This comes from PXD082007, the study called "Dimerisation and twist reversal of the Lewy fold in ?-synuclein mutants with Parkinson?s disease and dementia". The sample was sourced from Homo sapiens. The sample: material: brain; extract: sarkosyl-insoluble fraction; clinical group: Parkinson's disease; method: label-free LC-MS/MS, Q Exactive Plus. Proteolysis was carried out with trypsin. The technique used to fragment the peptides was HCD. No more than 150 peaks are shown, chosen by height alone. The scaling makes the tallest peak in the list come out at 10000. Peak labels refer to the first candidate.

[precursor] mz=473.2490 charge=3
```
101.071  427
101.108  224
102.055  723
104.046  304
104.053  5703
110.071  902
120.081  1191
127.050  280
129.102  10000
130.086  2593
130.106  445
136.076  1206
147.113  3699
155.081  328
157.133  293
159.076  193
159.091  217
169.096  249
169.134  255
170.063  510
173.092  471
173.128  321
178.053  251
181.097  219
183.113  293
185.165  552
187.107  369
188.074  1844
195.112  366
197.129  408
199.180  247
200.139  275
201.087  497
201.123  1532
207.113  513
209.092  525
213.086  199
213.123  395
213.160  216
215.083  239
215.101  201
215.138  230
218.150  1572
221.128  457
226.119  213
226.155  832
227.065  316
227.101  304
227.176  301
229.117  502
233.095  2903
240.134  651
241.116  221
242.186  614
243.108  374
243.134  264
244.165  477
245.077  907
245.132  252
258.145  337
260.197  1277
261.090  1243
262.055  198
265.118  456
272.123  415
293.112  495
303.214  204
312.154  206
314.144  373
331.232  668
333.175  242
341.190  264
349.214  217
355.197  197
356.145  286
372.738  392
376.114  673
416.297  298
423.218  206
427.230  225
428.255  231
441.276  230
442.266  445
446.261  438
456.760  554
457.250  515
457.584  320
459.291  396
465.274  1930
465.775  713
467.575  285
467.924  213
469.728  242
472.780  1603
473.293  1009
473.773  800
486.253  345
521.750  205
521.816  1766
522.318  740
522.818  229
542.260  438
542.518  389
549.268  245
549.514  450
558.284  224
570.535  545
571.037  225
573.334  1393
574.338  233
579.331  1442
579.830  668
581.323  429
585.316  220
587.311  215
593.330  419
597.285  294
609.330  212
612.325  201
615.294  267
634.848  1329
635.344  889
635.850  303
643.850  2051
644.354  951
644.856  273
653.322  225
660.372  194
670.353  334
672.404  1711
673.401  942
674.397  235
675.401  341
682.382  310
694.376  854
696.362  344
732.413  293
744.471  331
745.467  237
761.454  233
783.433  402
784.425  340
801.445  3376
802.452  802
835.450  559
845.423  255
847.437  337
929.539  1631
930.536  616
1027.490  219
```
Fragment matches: y1 +K 147.113; y2 +L 260.197; y3 +A 331.232; y4 +Q 459.291; y5 +N 573.334; y6 +V 672.404; y7 +E 801.445; y8 +K 929.539; y8^2 465.274; y9^2 +I 521.816; y10^2 +D 579.331; y11^2 +E 643.850; b2 +ME 261.090; b3 +D 376.114; y1-H2O 129.102; y1-NH3 130.086; y2-H2O 242.186; y4-NH3 442.266; y7-H2O 783.433; y7-NH3 784.425; y8-NH3^2 456.760; y11-H2O^2 634.848; a2 233.095; prec-NH3^3 467.575; int DI-CO 201.123; int ED-H2O 227.065; int DI 229.117; int KE-H2O 240.134; int NQ 243.108; int ED 245.077; int KE 258.145; int NQA 314.144; int NQAL 427.230; int EDIK 486.253; imm(Q) 101.071; imm(K) 101.108; imm(E) 102.055; imm(M) 104.053; y1-H2O isotope 130.106; y8^2 isotope 465.775; y9^2 isotope 522.318; y9^2 2nd isotope 522.818; y5 isotope 574.338; y10^2 isotope 579.830; y11-H2O^2 isotope 635.344; y11-H2O^2 2nd isotope 635.850; y11^2 isotope 644.354; y11^2 2nd isotope 644.856; y6 isotope 673.401; y7 isotope 802.452; y8 isotope 930.536
Top candidate: MEDIKEVNQALK (confident, 99%)
Modifications: none; Elemental formula: C60H104N16O21S; Theoretical neutral mass: 1416.7283 Da; Error: -2.2 ppm; Explained intensity: 62%; Backbone bonds with an ion: 11 of 11; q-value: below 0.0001; Observed mass: 1416.725 Da